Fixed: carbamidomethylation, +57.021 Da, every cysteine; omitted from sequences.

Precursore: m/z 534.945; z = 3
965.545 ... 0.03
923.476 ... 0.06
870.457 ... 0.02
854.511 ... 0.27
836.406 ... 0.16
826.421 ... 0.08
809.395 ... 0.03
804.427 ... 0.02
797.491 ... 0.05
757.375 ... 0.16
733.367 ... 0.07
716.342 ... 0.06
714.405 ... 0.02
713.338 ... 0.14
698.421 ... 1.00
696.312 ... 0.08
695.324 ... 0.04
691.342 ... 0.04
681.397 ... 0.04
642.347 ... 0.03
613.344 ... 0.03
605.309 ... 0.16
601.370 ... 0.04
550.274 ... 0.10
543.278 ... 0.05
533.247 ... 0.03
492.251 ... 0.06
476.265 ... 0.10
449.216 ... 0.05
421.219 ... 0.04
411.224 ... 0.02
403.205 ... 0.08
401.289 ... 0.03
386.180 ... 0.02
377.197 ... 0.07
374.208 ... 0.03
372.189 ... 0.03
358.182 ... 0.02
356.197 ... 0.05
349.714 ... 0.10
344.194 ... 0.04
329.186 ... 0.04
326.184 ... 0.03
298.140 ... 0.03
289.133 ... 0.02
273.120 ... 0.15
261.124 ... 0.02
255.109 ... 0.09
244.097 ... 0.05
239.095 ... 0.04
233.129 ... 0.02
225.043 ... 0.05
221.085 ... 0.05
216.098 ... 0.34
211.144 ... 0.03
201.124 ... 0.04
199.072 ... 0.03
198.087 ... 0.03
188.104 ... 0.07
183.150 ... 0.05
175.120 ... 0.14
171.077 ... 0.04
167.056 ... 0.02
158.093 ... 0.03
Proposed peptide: KVAEDVDLQEVAMR
Assignment confidence: high
Mods: none | Calculated monoisotopic mass: 1601.8083 Da | Cleavages seen: 8 of 13 | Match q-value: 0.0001 | Protein match: AAA+ ATPase domain-containing protein (CHLRE_17g720050v5, A8J6C7) | Position in protein: 403-416 | Precursor neutral mass: 1601.813 Da
Fragment ions: 175.12 y1 | 377.20 y3 | 476.27 y4 | 605.31 y5 | 733.37 y6 | 543.28 b5 | 642.35 b6 | 757.38 b7 | 870.46 b8 | 158.09 y1-NH3 | 289.13 y2-NH3 | 716.34 y6-NH3 | 358.18 y6-H2O²⁺ | 211.14 b2-NH3 | 411.22 b4-NH3
Probable second peptide in the scan: NTGVPAELLR, 2+, precursor 535.30. Ions: 216.10 b2 | 273.12 b3 | 372.19 b4 | 401.29 y3 | 601.37 y5 | 698.42 y6 | 797.49 y7 | 854.51 y8

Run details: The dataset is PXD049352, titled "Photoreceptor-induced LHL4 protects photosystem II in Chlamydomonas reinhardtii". Origin (species): Chlamydomonas reinhardtii. The study examines how the LHC-like protein LHL4, induced by UV-B and blue light photoreceptor signalling in Chlamydomonas reinhardtii, protects photosystem II under light stress. Crosslinking mass spectrometry was applied to LHL4-containing blue native gel bands from thylakoids to map its interaction with monomeric photosystem II core complexes. Digestion enzyme: trypsin. Acquisition was done on Orbitrap Exploris 480.